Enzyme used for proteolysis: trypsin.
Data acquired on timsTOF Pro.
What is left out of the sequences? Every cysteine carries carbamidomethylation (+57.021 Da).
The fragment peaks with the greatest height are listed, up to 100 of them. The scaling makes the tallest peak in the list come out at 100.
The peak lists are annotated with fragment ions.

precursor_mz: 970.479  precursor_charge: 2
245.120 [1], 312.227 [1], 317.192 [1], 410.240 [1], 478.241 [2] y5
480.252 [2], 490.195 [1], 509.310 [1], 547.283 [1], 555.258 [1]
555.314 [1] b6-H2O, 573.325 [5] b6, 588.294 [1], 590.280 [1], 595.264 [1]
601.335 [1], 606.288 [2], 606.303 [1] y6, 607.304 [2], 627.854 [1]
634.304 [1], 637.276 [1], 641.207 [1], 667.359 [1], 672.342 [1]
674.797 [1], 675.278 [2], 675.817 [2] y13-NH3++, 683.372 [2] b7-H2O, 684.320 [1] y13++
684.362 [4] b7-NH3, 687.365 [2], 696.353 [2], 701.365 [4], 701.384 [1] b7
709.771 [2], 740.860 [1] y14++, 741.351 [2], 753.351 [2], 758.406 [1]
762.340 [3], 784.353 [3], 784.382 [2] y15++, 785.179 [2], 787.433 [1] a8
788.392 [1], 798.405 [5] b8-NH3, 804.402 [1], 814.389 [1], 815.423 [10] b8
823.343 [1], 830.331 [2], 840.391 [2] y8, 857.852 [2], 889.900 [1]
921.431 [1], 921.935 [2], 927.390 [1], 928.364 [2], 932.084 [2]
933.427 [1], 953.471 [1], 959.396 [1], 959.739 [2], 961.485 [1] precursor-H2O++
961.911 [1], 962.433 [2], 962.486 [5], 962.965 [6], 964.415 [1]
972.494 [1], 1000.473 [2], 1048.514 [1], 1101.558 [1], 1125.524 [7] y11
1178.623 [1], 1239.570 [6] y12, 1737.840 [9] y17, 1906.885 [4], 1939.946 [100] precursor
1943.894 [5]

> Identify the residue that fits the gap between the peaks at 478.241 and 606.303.
A residue mass of 128.059, that of glutamine (Q), matches the observed gap of 128.062.

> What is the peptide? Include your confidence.
TTLGSLQNPTSSFQGPAPH
How sure: confident

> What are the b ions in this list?
b6, b7 and b8.

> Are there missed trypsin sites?
No, none.

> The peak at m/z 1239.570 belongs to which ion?
m/z 1239.570 corresponds to y12, i.e. the last 12 residues (NPTSSFQGPAPH), charge 1+.